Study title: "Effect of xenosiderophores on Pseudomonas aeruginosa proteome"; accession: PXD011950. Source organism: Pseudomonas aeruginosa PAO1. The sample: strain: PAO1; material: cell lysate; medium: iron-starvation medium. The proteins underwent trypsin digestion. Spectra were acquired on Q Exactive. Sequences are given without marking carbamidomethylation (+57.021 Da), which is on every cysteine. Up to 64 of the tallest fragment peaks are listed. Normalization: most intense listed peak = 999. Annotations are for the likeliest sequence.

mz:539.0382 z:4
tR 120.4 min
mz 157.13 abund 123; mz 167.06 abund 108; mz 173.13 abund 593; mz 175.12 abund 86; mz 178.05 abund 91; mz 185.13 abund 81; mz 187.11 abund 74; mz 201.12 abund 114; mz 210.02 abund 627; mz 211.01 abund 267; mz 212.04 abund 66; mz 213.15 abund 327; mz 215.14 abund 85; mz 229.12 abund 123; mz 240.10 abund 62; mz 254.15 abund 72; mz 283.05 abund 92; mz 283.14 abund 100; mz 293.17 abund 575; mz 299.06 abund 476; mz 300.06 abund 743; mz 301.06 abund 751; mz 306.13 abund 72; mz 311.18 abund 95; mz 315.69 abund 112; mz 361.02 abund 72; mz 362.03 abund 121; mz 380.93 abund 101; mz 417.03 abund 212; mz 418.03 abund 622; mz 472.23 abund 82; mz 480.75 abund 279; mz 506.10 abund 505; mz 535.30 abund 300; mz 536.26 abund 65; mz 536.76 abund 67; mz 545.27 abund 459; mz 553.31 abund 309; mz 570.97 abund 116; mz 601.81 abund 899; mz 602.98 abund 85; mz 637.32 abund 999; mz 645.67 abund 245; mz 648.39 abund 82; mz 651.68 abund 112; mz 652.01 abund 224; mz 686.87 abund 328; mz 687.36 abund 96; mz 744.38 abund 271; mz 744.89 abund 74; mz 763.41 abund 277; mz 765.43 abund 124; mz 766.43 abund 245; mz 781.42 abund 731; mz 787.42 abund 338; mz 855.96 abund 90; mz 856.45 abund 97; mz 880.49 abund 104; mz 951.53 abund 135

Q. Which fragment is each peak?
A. 175.12 [y(1)+]; 311.18 [int. GRP]; 315.69 [y(5)++]; 472.23 [y(8)-NH3++]; 480.75 [y(8)++]; 535.30 [b(5)-H2O+]; 536.26 [y(9)-H2O++]; 536.76 [y(9)-NH3++]; 545.27 [y(9)++]; 553.31 [b(5)+]; 601.81 [y(10)++]; 637.32 [y(11)++]; 648.39 [b(6)-H2O+]; 686.87 [y(12)++]; 744.38 [y(13)++]; 763.41 [b(7)-H2O+]; 781.42 [b(7)+]; 880.49 [b(8)+]; 951.53 [b(9)+]

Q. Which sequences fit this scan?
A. EGRPIIDVALENTDLDRAR
Confidence: confident
Competing matches: none in contention

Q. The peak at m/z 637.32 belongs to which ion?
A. The peak at m/z 637.32 is the ion y(11)++, which here means the last 11 residues (ALENTDLDRAR), charge 2+.

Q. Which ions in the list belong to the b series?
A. b5, b7, b8 and b9.

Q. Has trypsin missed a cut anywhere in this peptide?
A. The count is 1, after R17.